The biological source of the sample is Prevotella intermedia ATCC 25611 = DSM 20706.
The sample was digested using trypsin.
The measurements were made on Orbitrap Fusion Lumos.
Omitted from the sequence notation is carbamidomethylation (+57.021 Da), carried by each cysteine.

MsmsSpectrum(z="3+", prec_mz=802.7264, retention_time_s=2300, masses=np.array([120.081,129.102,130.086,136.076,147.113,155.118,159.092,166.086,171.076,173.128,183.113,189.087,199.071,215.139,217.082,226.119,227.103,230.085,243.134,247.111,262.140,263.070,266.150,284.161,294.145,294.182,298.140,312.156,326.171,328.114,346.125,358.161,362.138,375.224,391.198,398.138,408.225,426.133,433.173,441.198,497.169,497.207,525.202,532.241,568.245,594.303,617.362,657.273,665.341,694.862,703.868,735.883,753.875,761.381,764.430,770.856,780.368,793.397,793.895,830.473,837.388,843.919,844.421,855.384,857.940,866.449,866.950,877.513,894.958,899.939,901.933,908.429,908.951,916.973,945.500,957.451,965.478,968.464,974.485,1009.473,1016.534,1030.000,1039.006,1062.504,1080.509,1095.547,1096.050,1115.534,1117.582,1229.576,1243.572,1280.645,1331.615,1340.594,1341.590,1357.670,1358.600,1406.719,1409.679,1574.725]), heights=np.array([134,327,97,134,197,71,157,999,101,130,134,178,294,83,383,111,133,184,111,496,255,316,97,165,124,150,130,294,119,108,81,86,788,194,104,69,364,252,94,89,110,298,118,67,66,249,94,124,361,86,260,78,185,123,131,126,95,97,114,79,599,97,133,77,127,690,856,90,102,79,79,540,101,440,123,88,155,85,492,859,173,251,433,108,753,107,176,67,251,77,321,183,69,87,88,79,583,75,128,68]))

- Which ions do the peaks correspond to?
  [(120.081, "immonium F"), (129.102, "y1-H2O"), (130.086, "y1-NH3"), (147.113, "y1"), (189.087, "a2"), (199.071, "b2-H2O"), (217.082, "b2"), (262.140, "y2"), (312.156, "b3-H2O"), (326.171, "internal-PID"), (328.114, "internal-EDT-H2O"), (346.125, "internal-EDT"), (358.161, "internal-IED"), (375.224, "y3"), (441.198, "b4-H2O"), (617.362, "y5"), (657.273, "b6-H2O"), (694.862, "y11-H2O++"), (703.868, "y11++"), (761.381, "y12++"), (764.430, "y6"), (857.940, "y14-NH3++"), (866.449, "y14++"), (866.950, "y14++ 13C"), (877.513, "y7"), (916.973, "y15++"), (965.478, "y16-H2O++"), (974.485, "y16++"), (1030.000, "y17-H2O++"), (1039.006, "y17++"), (1095.547, "y18++"), (1096.050, "y18++ 13C"), (1406.719, "y11")]

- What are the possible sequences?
  ESIEDTPIDEREDIFNKIDK (prob. 0.99)
Probably mixed in: VM[+15.9949]DYATAGDAWNFK (2+), giving b2 247.111, y2 294.182, b3 362.138, y3 408.225, b4 525.202, y4 594.303, y5 665.341, y6 780.368, y7 837.388, y8 908.429, y9 1009.473, y10 1080.509, y11 1243.572, y12 1358.600